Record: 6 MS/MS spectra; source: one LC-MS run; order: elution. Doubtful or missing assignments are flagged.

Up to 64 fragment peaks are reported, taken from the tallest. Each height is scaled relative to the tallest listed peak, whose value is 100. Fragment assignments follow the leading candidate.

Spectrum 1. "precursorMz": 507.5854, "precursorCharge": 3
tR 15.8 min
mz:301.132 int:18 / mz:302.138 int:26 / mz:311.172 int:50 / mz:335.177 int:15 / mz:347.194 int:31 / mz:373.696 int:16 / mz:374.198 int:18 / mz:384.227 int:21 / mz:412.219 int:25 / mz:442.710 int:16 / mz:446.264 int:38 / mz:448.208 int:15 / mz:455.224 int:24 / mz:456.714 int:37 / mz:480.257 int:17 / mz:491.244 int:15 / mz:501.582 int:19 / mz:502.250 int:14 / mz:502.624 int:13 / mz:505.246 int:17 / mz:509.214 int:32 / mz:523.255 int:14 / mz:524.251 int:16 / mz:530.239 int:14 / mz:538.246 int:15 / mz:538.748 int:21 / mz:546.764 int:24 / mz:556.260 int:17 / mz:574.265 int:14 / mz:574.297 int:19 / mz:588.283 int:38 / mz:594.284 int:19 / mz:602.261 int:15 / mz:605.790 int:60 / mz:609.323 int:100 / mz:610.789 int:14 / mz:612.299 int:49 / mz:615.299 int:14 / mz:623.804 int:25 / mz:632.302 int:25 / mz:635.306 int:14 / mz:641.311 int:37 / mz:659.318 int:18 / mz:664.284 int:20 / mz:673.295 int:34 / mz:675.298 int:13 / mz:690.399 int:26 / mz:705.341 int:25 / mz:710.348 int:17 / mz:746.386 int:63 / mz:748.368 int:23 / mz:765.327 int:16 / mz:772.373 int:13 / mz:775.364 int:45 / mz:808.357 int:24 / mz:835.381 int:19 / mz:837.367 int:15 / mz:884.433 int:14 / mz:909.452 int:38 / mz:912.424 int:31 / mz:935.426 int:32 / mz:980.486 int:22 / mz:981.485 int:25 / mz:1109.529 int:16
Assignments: YH internal at 301.132; ATE internal at 302.138; b3 at 311.172; y3 at 347.194; y6++ at 373.696; a4 at 384.227; b4 at 412.219; y4 at 446.264; b8-NH3++ at 448.208; y7++ at 455.224; b8++ at 456.714; parent-H2O+++ at 501.582; b5-H2O at 523.255; b9++ at 538.246; b6-H2O at 594.284; y10++ at 605.790; y5 at 609.323; b6 at 612.299; y11-H2O++ at 632.302; y11++ at 641.311; y6 at 746.386; b7 at 775.364; a8 at 884.433; y7 at 909.452; b8 at 912.424; y8 at 980.486; y8 isotope at 981.485; y9 at 1109.529
Best candidate: (pyro)-EKATEAYHYVAEK (medium, 75%)

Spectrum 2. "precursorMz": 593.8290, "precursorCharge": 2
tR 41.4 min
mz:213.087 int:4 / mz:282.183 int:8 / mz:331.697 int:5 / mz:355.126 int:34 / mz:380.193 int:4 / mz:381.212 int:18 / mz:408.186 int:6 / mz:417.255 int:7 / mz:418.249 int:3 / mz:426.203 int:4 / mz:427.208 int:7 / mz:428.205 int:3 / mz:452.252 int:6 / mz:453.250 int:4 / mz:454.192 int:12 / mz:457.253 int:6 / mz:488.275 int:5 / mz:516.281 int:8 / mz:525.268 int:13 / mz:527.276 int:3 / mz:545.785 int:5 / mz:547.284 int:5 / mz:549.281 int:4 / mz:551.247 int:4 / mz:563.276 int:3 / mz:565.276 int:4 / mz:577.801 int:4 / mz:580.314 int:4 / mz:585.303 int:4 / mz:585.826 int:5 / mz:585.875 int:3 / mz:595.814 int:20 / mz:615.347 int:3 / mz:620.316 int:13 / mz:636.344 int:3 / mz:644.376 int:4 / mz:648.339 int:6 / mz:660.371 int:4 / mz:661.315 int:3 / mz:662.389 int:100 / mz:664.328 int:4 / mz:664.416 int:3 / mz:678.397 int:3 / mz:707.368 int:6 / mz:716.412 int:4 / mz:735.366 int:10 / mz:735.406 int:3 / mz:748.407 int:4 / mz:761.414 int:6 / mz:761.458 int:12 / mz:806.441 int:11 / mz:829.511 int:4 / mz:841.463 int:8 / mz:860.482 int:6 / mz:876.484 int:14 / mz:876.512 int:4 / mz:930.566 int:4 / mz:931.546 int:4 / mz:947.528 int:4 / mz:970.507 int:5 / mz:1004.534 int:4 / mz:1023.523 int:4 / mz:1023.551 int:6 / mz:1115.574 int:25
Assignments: PLA internal at 282.183; y6++ at 331.697; y3 at 381.212; b5-H2O at 408.186; b5 at 426.203; y4 at 452.252; PLAYA internal at 516.281; b6 at 525.268; y6 at 662.389; b8 at 735.406; y7 at 761.458; b9 at 806.441; y8 at 876.484; y9 at 947.528; y10 at 1004.534
Best candidate: VT(-h2o)GADVPLAYAK (fairly high, 90%)

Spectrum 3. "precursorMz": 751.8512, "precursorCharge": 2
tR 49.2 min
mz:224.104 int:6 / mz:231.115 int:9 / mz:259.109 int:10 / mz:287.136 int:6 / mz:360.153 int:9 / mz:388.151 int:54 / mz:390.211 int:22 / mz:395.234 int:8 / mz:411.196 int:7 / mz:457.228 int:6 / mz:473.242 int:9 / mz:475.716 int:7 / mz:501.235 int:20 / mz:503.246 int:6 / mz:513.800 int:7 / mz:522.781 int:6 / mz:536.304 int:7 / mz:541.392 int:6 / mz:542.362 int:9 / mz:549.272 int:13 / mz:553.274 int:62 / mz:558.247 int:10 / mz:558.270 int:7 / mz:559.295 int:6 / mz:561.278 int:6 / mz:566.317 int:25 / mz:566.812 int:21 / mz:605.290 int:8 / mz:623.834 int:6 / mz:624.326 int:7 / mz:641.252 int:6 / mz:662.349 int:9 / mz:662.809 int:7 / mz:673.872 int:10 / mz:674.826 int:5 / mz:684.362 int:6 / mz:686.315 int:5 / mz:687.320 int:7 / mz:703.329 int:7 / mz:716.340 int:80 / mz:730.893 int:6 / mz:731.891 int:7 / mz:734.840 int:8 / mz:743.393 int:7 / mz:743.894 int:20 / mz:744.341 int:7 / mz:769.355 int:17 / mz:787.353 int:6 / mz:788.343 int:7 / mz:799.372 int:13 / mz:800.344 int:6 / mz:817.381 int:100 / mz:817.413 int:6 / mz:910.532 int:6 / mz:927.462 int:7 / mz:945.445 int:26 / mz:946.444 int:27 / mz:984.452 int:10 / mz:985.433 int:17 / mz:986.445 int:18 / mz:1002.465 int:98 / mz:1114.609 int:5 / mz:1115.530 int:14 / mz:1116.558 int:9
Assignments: a2 at 231.115; b2 at 259.109; GQT internal at 287.136; a3 at 360.153; b3 at 388.151; y3 at 390.211; a4 at 473.242; b4 at 501.235; y9-H2O++ at 549.272; y4 at 553.274; b5 at 558.247; y9++ at 558.270; b6 at 686.315; y11-H2O++ at 687.320; y5 at 716.340; b7-H2O at 769.355; b7 at 787.353; y6-H2O at 799.372; y6-NH3 at 800.344; y6 at 817.381; y7 at 945.445; y7 isotope at 946.444; y8-H2O at 984.452; y8-NH3 at 985.433; y8-NH3 isotope at 986.445; y8 at 1002.465; y9 at 1115.530
Best candidate: (pyro)-EFELGQTYYNTR (medium, 75%)

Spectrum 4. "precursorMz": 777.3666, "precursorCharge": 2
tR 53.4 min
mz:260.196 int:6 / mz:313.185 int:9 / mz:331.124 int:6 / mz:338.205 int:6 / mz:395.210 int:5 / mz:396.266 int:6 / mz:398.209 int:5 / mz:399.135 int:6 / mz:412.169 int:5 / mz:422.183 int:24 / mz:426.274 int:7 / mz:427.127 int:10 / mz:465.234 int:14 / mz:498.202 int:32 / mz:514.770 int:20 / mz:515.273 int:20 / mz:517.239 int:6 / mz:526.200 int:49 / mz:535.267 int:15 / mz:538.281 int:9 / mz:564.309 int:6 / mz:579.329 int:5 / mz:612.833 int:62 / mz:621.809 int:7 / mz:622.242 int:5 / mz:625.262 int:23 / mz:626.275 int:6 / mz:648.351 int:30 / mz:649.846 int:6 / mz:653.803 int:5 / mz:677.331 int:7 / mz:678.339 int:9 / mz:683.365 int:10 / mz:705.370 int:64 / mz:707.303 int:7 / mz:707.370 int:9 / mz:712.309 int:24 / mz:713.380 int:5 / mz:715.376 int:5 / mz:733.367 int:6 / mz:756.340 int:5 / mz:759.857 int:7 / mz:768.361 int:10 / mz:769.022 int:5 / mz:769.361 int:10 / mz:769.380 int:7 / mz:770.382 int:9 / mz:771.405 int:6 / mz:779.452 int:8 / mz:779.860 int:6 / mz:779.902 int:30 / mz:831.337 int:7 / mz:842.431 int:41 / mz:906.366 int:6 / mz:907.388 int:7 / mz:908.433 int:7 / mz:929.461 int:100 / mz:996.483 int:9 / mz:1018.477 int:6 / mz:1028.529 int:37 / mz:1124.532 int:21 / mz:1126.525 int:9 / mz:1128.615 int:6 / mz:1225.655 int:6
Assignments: a4 at 399.135; y3 at 422.183; b4 at 427.127; y8++ at 465.234; a5 at 498.202; y9++ at 514.770; y9++ isotope at 515.273; b5 at 526.200; y4 at 535.267; y10++ at 564.309; y11++ at 612.833; b6 at 625.262; y5 at 648.351; y6 at 705.370; b7 at 712.309; parent-H2O++ at 768.361; b8-H2O at 831.337; y7 at 842.431; b9 at 906.366; y8 at 929.461; y9 at 1028.529
Best candidate: C(pyrocam)DAPVVSHGLLC(cam)SR (medium, 70%)

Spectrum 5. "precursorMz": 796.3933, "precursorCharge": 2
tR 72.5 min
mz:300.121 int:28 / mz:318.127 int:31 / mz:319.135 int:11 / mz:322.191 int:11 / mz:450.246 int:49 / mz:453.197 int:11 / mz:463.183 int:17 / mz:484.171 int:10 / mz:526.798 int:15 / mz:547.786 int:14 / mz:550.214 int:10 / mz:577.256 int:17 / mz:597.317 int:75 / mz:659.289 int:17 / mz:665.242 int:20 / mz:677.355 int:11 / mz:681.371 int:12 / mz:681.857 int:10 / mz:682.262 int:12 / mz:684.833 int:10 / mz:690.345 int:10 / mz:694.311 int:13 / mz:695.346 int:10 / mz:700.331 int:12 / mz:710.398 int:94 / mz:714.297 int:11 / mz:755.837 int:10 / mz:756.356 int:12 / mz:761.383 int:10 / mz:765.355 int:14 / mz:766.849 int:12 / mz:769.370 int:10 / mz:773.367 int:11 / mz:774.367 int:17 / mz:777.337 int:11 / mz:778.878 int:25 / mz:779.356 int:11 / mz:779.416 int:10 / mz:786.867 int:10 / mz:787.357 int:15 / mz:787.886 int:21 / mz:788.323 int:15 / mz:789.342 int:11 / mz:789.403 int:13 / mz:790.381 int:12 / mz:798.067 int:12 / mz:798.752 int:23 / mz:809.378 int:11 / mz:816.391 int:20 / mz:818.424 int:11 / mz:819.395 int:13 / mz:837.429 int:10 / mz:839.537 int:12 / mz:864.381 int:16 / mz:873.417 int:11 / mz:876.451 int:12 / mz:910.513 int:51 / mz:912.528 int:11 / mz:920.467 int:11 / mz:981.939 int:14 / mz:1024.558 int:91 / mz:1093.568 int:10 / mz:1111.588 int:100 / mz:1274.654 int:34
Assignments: y2 at 322.191; y3 at 450.246; y9-NH3++ at 547.786; y4 at 597.317; y11++ at 695.346; y5 at 710.398; y6-H2O at 779.416; parent-H2O++ at 786.867; y7 at 910.513; y8 at 1024.558; y9-H2O at 1093.568; y9 at 1111.588; y10 at 1274.654
Best candidate: SNDYSNLSLFQFR isolated at M+1 (fairly high, 85%)

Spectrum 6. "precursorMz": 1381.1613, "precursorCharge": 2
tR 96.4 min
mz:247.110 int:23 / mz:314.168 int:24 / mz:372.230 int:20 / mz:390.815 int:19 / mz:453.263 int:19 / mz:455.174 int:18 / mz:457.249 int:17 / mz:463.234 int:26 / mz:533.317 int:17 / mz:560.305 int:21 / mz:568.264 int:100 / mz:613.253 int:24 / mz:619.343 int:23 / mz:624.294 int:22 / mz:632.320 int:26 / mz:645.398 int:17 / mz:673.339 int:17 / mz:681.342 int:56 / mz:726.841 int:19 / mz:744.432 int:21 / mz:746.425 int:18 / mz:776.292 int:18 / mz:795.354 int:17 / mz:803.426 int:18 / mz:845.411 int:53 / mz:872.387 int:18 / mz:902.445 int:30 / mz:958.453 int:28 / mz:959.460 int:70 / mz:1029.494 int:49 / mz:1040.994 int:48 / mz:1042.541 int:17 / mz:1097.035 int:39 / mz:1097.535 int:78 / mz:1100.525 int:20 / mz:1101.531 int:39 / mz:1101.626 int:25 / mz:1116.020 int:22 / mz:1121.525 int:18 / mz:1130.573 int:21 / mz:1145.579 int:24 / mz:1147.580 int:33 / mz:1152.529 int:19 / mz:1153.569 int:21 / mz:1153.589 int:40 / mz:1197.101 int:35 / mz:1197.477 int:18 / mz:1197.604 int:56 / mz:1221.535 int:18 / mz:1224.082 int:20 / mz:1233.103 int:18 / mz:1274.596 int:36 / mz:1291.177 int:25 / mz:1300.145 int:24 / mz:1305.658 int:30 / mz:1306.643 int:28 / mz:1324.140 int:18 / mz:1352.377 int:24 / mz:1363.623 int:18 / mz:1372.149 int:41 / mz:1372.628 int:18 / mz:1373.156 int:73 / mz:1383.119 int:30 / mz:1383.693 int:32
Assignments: y4 at 455.174; b5 at 560.305; y5 at 568.264; y6 at 681.342; b7 at 744.432; b16++ at 902.445; y8 at 958.453; b17++ at 959.460; y9 at 1029.494; b18++ at 1040.994; b19++ at 1097.535; y10 at 1100.525; b20-NH3++ at 1145.579; b21++ at 1197.604; parent-H2O++ at 1372.149; parent-NH3++ at 1372.628
Best candidate: VIEAFLAC(cam)DRN(deam)EELAANYLLSSFD (medium, 65%); VIEAFLAC(cam)DR(cit)NEELAANYLLSSFD (very low, 10%)

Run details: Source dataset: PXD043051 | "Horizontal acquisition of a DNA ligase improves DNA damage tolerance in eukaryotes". The sample material stems from Adineta vaga. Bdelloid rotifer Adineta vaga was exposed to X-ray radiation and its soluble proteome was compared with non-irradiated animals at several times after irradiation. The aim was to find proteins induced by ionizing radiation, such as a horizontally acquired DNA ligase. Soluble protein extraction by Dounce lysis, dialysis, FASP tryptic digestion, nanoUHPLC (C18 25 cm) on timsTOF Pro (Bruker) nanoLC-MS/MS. Peptides were produced with trypsin as the protease. Data were collected on timsTOF Pro.